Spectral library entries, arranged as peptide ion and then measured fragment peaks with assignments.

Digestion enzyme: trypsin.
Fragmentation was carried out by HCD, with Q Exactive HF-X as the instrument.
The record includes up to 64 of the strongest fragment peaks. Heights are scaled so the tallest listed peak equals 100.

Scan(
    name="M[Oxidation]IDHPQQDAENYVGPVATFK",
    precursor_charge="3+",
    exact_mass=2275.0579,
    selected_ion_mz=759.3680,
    mzs=[102.057, 129.104, 136.077, 147.115, 169.136, 185.167, 201.090, 213.162, 226.085, 233.135, 235.147, 244.096, 250.122, 254.154, 261.129, 278.117, 294.185, 300.940, 315.133, 325.190, 331.701, 395.234, 408.228, 426.239, 459.215, 466.272, 482.702, 491.214, 494.733, 512.735, 513.219, 518.222, 526.734, 555.300, 577.256, 582.250, 591.254, 639.275, 639.765, 648.277, 652.810, 653.322, 662.395, 697.809, 701.407, 707.303, 719.418, 721.296, 729.811, 738.334, 816.420, 818.487, 866.392, 981.408, 981.566, 1052.460, 1095.593, 1117.513, 1181.502, 1205.548, 1224.629, 1295.545, 1304.628, 1458.612],
    intensities=[6, 4, 41, 7, 4, 11, 5, 12, 5, 7, 4, 10, 11, 4, 3, 5, 5, 4, 5, 3, 5, 12, 3, 4, 5, 12, 4, 31, 3, 4, 9, 5, 19, 4, 3, 3, 15, 3, 4, 13, 5, 4, 22, 5, 5, 4, 100, 6, 25, 8, 3, 54, 8, 8, 7, 15, 9, 3, 15, 7, 3, 15, 3, 3],
    label=["imm(E)", "y1-H2O", "imm(Y)", "y1", "", "", "int. AE", "", "", "a2", "", "int. QD", "int. NY-CO", "int. VGP", "b2", "int. NY", "y2", "", "int. QDA", "int. GPVA", "y6^2+", "y3", "", "", "", "y4", "b8-NH3^2+", "b8^2+", "", "", "b4", "b9-NH3^2+", "b9^2+", "", "", "b10-H2O^2+", "b10^2+", "b11-H2O^2+", "b11-NH3^2+", "b11^2+", "", "", "y6", "", "y7-H2O", "", "y7", "", "b12^2+", "b6", "", "y8", "b7", "", "", "b9", "y10", "", "b10", "", "", "b11", "", "b12"]
)
ID confidence: firm, 99%

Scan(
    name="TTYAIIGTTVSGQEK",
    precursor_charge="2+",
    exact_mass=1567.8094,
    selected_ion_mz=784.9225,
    mzs=[112.088, 133.088, 136.077, 157.111, 158.095, 169.136, 175.121, 196.109, 197.131, 201.125, 203.106, 210.028, 215.142, 235.112, 243.137, 246.160, 268.169, 272.162, 300.170, 300.923, 317.195, 339.207, 348.159, 366.170, 369.220, 385.729, 410.244, 419.197, 425.245, 437.208, 440.294, 450.275, 453.289, 461.236, 468.288, 479.268, 496.294, 513.320, 521.315, 532.285, 534.302, 539.328, 548.273, 550.295, 567.333, 584.362, 592.349, 610.368, 742.453, 748.390, 749.427, 754.472, 766.472, 767.455, 770.458, 778.182, 790.847, 849.434, 906.464, 1019.551, 1026.606, 1069.606, 1132.634, 1203.668],
    intensities=[6, 12, 18, 7, 7, 12, 100, 10, 14, 10, 9, 6, 9, 7, 6, 7, 32, 11, 20, 7, 10, 23, 15, 14, 13, 7, 6, 9, 6, 37, 6, 6, 14, 9, 21, 6, 89, 43, 13, 10, 7, 21, 12, 15, 19, 16, 7, 13, 14, 8, 6, 16, 18, 46, 9, 6, 7, 12, 52, 42, 38, 12, 13, 6],
    label=["", "", "imm(Y)", "", "", "", "", "", "", "", "b2", "", "", "", "", "", "", "int. IGT", "", "", "", "", "b3-H2O", "b3", "", "", "", "b4-H2O", "", "b4", "", "", "", "y4", "", "", "", "", "", "b5-H2O", "", "", "y5", "b5", "", "", "", "", "", "y7", "", "", "", "", "", "", "", "y8", "y9", "y10", "", "", "y11", "y12"]
)
ID confidence: firm, 99%

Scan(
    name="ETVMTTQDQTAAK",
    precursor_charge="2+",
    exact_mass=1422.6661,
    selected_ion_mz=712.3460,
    mzs=[104.054, 114.834, 129.104, 130.088, 136.077, 143.120, 147.115, 171.115, 173.131, 185.094, 195.079, 201.126, 203.105, 203.123, 213.089, 218.152, 221.095, 228.137, 230.117, 231.098, 233.098, 247.111, 248.163, 266.153, 289.190, 292.133, 294.148, 300.935, 311.175, 312.159, 319.201, 330.170, 363.207, 367.200, 375.171, 390.240, 391.200, 393.180, 464.243, 474.242, 491.288, 517.275, 518.297, 526.236, 544.251, 562.328, 588.298, 633.329, 673.356, 690.388, 703.360, 703.862, 761.387, 804.431, 862.436, 915.471, 932.492, 963.486, 1016.520, 1033.539, 1094.528, 1132.611, 1133.594, 1193.602],
    intensities=[8, 4, 6, 4, 19, 9, 16, 5, 5, 8, 6, 6, 7, 6, 31, 7, 53, 7, 8, 14, 4, 5, 15, 5, 6, 100, 11, 5, 5, 38, 14, 20, 35, 7, 6, 18, 12, 5, 5, 5, 15, 10, 6, 5, 6, 17, 5, 13, 4, 11, 6, 8, 16, 34, 36, 10, 27, 56, 7, 93, 40, 14, 6, 9],
    label=["imm(M)", "", "y1-H2O", "y1-NH3", "", "", "y1", "", "", "", "", "y2-NH3", "a2", "", "b2-H2O", "y2", "", "", "", "b2", "", "", "", "", "y3", "", "", "", "", "b3-H2O", "", "b3", "", "", "", "y4", "", "", "", "", "", "", "y5", "", "b5-H2O", "", "y11-H2O^2+", "y6", "", "", "", "", "y7", "", "y8", "", "", "y9", "", "", "y10", "", "", "y11"]
)
ID confidence: good, 90%

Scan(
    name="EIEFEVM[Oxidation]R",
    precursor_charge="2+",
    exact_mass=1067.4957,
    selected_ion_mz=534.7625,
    mzs=[102.057, 104.055, 110.073, 115.088, 120.083, 129.104, 130.088, 136.077, 143.084, 143.120, 147.115, 157.136, 171.115, 173.131, 175.121, 187.110, 187.146, 197.131, 200.142, 201.126, 215.142, 218.153, 225.127, 231.118, 242.153, 243.134, 244.168, 246.184, 270.148, 288.159, 288.203, 289.162, 322.155, 322.196, 331.239, 354.169, 357.230, 402.276, 421.228, 426.204, 469.244, 486.273, 497.242, 525.809, 539.292, 550.272, 568.280, 582.334, 610.327, 633.344, 669.402, 681.364, 697.342, 712.381, 713.380, 744.386, 756.435, 762.388, 805.430, 826.375, 827.477, 853.379, 869.428, 898.510],
    intensities=[11, 8, 13, 11, 17, 17, 7, 9, 11, 100, 14, 4, 53, 20, 11, 13, 8, 24, 4, 13, 31, 9, 7, 4, 30, 5, 5, 7, 6, 8, 4, 9, 5, 5, 7, 5, 4, 8, 8, 13, 5, 7, 7, 5, 4, 13, 7, 4, 6, 10, 6, 6, 10, 4, 5, 5, 40, 14, 8, 10, 29, 4, 10, 48],
    label=["a1", "imm(M)", "", "", "imm(F)", "", "", "", "", "", "", "", "", "", "y1", "", "", "", "", "", "a2", "", "b2-H2O", "", "", "b2", "", "", "", "", "", "", "y2", "", "", "b3-H2O", "y3-CH4SO", "", "y3", "", "", "y4-CH4SO", "", "", "", "y4", "", "", "", "y5-CH4SO", "", "", "y5", "", "", "", "", "y6-CH4SO", "", "", "", "", "", ""]
)
ID confidence: firm, 99%